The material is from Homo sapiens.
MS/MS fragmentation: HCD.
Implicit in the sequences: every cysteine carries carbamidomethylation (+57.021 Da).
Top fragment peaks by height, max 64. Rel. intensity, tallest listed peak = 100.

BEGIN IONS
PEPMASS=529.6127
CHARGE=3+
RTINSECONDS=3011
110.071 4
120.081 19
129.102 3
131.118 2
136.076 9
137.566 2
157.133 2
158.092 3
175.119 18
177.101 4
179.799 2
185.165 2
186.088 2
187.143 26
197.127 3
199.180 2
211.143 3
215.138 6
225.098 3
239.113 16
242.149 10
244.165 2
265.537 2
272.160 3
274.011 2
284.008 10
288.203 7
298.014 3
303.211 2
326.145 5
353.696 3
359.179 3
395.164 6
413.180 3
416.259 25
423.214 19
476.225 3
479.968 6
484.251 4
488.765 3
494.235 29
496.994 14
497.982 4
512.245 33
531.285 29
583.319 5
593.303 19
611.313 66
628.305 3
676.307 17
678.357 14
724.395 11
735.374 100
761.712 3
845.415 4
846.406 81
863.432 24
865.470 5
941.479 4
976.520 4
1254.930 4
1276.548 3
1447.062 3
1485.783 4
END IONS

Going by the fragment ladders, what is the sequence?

With a charge of 3+, the precursor at m/z 529.6127 amounts to 1585.816 Da as a neutral molecule.

From a start of water plus a proton (19.018), the y ions read from the C-terminal end:
y1 175.119: +156.101 = R
y2 288.203: +113.084 = L/I
y3 416.259: +128.056 = Q
y4 531.285: +115.026 = D
y5 678.357: +147.072 = F
y6 735.374: +57.017 = G
y7 863.432: +128.058 = Q
y8 976.520: +113.088 = L/I
y(n) 1485.783: +509.263 = an unresolved gap
From the last y ion to the intact peptide (MH+): 101.04 = T

b series, N-terminal end first, starting from the mass of a proton (1.007):
b2 239.113: +238.106 = possibly H + T
b3 326.145: +87.032 = S
b4 413.180: +87.035 = S
b5 512.245: +99.065 = V
b6 611.313: +99.068 = V
b7 724.395: +113.082 = L/I

The complement of y 1485.783 lies 137.07 from b 239.113: H

For the matched peptide, THSSVVLQGFDQLR, the calculated mass is 1585.821 Da. These steps cannot tell L from I.

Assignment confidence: very high
Assignments: immonium H at 110.071, immonium F at 120.081, y1-NH3 at 158.092, y1 at 175.119, int QG at 186.088, int HS at 225.098, b2 at 239.113, int LQ at 242.149, y2 at 288.203, b3 at 326.145, b7-H2O 2+ at 353.696, b4-H2O at 395.164, b4 at 413.180, y3 at 416.259, y7-H2O 2+ at 423.214, a5 at 484.251, y8 2+ at 488.765, b5-H2O at 494.235, b5 at 512.245, y4 at 531.285, a6 at 583.319, b6-H2O at 593.303, b6 at 611.313, y5 at 678.357, b7 at 724.395, y6 at 735.374, y7-H2O at 845.415, y7-NH3 at 846.406, y7 at 863.432, y8 at 976.520, y13 at 1485.783